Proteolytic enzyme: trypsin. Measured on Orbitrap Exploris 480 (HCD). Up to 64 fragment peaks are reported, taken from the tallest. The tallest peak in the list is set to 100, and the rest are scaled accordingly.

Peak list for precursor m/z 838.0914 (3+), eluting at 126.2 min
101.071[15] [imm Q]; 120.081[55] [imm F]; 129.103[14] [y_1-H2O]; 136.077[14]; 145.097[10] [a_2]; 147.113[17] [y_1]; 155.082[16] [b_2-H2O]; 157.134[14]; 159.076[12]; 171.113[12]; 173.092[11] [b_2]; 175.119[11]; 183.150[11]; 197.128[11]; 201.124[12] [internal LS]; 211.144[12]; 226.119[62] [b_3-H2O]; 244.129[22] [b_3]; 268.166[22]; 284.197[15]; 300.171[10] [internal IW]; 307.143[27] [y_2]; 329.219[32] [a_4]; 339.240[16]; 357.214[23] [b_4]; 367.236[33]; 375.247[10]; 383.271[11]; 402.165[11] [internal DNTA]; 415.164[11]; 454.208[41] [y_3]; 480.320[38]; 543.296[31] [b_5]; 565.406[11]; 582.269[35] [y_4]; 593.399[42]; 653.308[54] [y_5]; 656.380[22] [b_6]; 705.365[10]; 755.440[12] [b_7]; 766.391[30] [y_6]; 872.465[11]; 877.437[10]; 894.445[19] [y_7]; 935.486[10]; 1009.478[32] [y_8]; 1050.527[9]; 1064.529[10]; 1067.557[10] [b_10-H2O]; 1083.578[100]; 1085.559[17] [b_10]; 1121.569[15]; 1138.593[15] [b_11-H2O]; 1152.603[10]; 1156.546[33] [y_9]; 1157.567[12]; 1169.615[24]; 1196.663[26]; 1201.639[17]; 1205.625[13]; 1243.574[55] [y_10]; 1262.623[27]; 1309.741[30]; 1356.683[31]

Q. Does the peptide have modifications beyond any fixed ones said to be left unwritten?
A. Yes. Modification entry: carbamidomethylation on C21.

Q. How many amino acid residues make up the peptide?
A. Peptide length = 22 residues.

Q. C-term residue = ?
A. Lysine (K)

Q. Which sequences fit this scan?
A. ATAIWLVDNTALSFDQIAQFC(cam)K [0.99]